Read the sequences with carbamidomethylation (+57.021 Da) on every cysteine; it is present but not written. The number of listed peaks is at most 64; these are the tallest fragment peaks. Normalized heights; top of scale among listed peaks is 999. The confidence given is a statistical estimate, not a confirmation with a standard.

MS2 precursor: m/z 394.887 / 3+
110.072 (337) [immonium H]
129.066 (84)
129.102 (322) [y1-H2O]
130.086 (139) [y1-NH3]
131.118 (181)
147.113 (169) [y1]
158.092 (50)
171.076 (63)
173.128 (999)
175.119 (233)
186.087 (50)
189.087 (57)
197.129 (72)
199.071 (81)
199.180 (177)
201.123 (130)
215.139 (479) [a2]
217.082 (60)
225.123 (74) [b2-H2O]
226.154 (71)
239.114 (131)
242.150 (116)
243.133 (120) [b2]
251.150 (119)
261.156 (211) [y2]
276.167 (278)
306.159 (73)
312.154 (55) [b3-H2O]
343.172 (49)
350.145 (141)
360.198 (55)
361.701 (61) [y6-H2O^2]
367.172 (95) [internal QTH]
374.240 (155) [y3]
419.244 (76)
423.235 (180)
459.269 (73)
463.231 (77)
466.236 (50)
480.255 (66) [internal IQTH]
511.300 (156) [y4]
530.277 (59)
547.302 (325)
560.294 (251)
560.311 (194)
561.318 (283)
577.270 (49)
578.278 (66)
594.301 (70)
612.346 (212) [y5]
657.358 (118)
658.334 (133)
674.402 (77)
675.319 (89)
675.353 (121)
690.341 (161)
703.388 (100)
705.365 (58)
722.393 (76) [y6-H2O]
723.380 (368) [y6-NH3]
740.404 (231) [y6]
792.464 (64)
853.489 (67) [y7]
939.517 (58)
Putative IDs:
* LESIQTHLNK [99%]
Modified residues: none
Chemical formula: C51H87N15O17
Monoisotopic mass: 1181.6404 Da
Matched intensity: 36%
Bonds covered: 8 of 9
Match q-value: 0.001
Observed mass: 1181.639 Da

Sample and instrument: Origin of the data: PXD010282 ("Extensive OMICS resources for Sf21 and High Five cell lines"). Species in the dataset: Spodoptera frugiperda and Trichoplusia ni. The sample was digested using trypsin. Peaks come from MaxQuant's processed lists, in which most multiply charged fragments are given as 1+.